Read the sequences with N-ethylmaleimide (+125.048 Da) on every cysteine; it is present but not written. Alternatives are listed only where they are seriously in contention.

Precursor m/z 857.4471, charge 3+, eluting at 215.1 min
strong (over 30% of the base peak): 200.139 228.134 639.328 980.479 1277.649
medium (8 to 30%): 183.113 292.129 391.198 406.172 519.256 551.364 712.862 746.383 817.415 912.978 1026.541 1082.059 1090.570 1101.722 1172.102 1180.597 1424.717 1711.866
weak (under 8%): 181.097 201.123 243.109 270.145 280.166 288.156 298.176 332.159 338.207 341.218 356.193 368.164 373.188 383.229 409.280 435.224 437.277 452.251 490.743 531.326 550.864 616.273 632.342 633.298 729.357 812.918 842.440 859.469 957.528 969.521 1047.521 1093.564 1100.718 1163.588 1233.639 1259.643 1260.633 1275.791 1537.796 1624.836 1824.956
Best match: NLYQNLISSLFPSIYGNDEVKR
Match confidence: 99%
Close rivals: -
Precursor error: +0.7 ppm
Share of listed intensity explained: 87%
Bonds covered: 15 of 21
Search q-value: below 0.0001
Source protein: DNA replication licensing factor Mcm6 (Mcm6, Q9V461)
Position in protein: 337-358
Precursor neutral mass: 2569.319 Da
Residues whose order the peaks leave open: N1-L2, G16-D18, E19-R22
Peak labels: 531.326 = y4+, 817.415 = y7+, 980.479 = y8+, 490.743 = y8++, 1093.564 = y9+, 1180.597 = y10+, 1277.649 = y11+, 639.328 = y11++, 1424.717 = y12+, 712.862 = y12++, 1537.796 = y13+, 1624.836 = y14+, 812.918 = y14++, 1711.866 = y15+, 1824.956 = y16+, 912.978 = y16++, 969.521 = y17++, 1026.541 = y18++, 1090.570 = y19++, 1172.102 = y20++, 228.134 = b2+, 391.198 = b3+, 519.256 = b4+, 633.298 = b5+, 746.383 = b6+, 859.469 = b7+, 1259.643 = y11-H2O+, 1260.633 = y11-NH3+, 1082.059 = y19-NH3++, 373.188 = b3-H2O+, 616.273 = b5-NH3+, 729.357 = b6-NH3+, 842.440 = b7-NH3+, 200.139 = a2+, 183.113 = int(IS-H2O), 201.123 = int(IS), 243.109 = int(QN), 270.145 = int(ISS-H2O), 280.166 = int(PSI-H2O), 288.156 = int(ISS), 292.129 = int(YQ), 298.176 = int(PSI), 332.159 = int(FPS), 341.218 = int(NLI), 356.193 = int(QNL), 406.172 = int(YQN), 435.224 = int(SSLF)

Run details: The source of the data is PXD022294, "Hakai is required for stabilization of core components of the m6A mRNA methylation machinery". Sample organism: Drosophila melanogaster. Experimental condition: strain: S2R+; material: cells; genotype: control knockdown (lacZ dsRNA). The proteins underwent trypsin digestion. Instrument used: Q Exactive Plus. Fragmentation used: HCD.